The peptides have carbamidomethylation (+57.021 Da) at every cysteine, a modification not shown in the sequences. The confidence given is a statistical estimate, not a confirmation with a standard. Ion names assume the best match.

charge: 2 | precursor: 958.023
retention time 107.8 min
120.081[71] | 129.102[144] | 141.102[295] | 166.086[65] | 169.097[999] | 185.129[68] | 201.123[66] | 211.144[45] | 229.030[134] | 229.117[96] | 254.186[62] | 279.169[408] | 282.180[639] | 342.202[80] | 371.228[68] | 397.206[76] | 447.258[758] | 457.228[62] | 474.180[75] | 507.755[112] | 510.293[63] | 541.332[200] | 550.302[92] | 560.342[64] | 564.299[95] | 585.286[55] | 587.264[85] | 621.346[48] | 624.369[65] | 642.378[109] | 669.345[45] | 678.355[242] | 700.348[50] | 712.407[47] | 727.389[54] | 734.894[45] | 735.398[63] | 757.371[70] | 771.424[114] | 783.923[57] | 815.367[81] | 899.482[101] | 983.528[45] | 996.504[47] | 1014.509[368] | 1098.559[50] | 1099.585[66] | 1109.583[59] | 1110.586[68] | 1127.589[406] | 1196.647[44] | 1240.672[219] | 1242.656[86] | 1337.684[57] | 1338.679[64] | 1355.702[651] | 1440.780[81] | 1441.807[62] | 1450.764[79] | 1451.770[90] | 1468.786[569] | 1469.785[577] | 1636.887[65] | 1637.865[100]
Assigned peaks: 166.09 [y1 +F]; 279.17 [y2 +L]; 447.26 [y4 +PA]; 560.34 [y5 +L]; 371.23 [b3 +KEL]; 541.33 [b5 +GL]; 642.38 [b6 +T]; 771.42 [b7 +E]; 899.48 [b8 +Q]; 1014.51 [b9 +D]; 507.76 [b9 2+]; 1127.59 [b10 +I]; 564.30 [b10 2+]; 1240.67 [b11 +I]; 1355.70 [b12 +D]; 678.36 [b12 2+]; 1468.79 [b13 +L]; 734.89 [b13 2+]; 1636.89 [b15 +PA]; 1469.79 [y13-H2O]; 624.37 [b6-H2O]; 996.50 [b9-H2O]; 1109.58 [b10-H2O]; 1337.68 [b12-H2O]; 1338.68 [b12-NH3]; 669.35 [b12-H2O 2+]; 1450.76 [b13-H2O]; 1451.77 [b13-NH3]; 141.10 [PA-CO internal]; 169.10 [PA internal]; 185.13 [AL internal]; 201.12 [DI-CO internal]; 211.14 [LP internal]; 229.12 [DI internal]; 282.18 [LPA internal]; 342.20 [DII internal]; 397.21 [DLPA internal]; 457.23 [DIID internal]; 474.18 [TEQD internal]; 120.08 [imm F]; 735.40 [b13 2+ isotope]; 1110.59 [b10-H2O isotope]
Putative peptide: KELGLTEQDIIDLPALF 99%
PTMs: none | Cleavages seen: 12 of 16 | Organism: Homo sapiens | Precursor neutral mass: 1914.031 Da | Residues whose order the peaks leave open: K1-L3, G4-L5, P14-A15

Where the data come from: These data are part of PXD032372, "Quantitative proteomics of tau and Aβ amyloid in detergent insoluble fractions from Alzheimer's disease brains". Biological source: Homo sapiens. Conditions of this sample: material: frontal cortex; clinical group: Alzheimer's disease. The proteins had been digested by Lys-N. Data were collected with HCD fragmentation on Orbitrap Eclipse.